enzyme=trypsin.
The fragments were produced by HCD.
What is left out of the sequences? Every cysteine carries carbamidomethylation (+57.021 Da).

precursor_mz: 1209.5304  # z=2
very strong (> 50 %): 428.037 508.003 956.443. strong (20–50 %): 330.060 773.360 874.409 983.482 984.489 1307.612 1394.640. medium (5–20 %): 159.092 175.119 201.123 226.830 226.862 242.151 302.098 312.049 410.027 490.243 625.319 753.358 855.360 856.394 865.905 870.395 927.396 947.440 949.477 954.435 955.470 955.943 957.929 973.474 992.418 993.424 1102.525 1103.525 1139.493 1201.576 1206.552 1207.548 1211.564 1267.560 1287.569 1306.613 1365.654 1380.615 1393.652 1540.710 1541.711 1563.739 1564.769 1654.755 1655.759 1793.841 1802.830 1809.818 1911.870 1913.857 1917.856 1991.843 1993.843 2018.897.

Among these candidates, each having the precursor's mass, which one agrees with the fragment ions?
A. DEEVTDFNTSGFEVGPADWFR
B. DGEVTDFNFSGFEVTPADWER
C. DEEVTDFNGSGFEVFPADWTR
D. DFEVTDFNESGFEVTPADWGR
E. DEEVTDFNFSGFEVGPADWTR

The answer is B, DGEVTDFNFSGFEVTPADWER.

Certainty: 99%
Labelled peaks: 956.443 (y8-NH3), 773.360 (y6), 1307.612 (y11 isotope), 874.409 (y7), 1306.613 (y11), 175.119 (y1), 302.098 (b3), 1655.759 (y14 isotope), 1393.652 (y12), 490.243 (y3), 1541.711 (y13 isotope), 955.470 (y8-H2O), 856.394 (y7-H2O), 1103.525 (y9 isotope), 973.474 (y8), 1102.525 (y9), 1654.755 (y14), 159.092 (Imm-W), 1540.710 (y13)